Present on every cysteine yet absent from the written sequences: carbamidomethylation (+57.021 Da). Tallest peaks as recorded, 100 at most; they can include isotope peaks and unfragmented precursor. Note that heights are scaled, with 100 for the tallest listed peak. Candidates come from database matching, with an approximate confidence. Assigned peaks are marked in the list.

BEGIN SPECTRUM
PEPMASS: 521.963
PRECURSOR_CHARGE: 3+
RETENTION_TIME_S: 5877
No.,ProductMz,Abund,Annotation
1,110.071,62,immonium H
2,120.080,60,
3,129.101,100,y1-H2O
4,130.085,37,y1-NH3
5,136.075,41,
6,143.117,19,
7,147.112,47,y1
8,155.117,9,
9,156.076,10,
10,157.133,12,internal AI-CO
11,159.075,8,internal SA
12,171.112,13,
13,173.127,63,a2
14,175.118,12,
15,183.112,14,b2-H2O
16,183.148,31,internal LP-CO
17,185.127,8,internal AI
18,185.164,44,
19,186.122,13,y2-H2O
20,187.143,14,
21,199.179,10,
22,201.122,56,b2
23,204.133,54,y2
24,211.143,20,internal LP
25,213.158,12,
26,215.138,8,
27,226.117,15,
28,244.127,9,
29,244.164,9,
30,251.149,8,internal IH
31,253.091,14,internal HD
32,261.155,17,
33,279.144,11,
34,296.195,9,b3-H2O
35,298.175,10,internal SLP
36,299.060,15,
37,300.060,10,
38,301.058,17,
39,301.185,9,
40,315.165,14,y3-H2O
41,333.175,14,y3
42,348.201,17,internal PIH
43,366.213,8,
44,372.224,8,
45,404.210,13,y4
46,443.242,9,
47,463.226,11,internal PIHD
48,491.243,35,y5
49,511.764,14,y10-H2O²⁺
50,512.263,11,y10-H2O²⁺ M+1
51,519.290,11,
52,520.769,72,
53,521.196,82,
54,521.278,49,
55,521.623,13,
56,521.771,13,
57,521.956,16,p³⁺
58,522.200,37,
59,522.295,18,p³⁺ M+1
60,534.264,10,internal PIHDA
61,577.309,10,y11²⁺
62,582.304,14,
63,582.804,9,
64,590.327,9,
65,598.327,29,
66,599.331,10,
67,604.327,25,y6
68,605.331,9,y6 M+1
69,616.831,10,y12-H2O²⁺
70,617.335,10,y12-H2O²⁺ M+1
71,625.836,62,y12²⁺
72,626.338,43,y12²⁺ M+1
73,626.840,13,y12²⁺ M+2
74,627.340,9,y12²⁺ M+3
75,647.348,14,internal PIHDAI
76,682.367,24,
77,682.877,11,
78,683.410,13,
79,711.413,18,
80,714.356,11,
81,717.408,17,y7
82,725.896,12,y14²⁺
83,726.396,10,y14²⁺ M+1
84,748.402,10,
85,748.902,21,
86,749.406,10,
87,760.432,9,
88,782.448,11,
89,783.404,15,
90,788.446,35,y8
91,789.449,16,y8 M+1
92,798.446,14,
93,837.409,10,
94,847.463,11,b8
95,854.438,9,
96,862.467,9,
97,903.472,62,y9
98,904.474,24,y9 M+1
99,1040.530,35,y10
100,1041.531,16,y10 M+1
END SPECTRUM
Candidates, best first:
1. LSLPIHDAILSAEGK [99%]
Chemical formula: C70H118N18O22
Matched intensity: 56%
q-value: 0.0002
Residues the ladder does not order: none
Probable second peptide in the scan: DRVGLGLATYFAGPK [z=3] - y2 244.164, y3 301.185, y4 372.224, y5 519.290, b6 598.327, b7 711.413, b8 782.448, y7 783.404, y8 854.438

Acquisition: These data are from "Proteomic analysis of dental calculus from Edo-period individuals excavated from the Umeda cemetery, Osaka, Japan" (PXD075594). Conditions of this sample: organism: Homo sapiens; material: dental calculus (archaeological). Enzymatic digestion was performed using trypsin. The instrument in this experiment was Q Exactive Plus; ions were fragmented by HCD.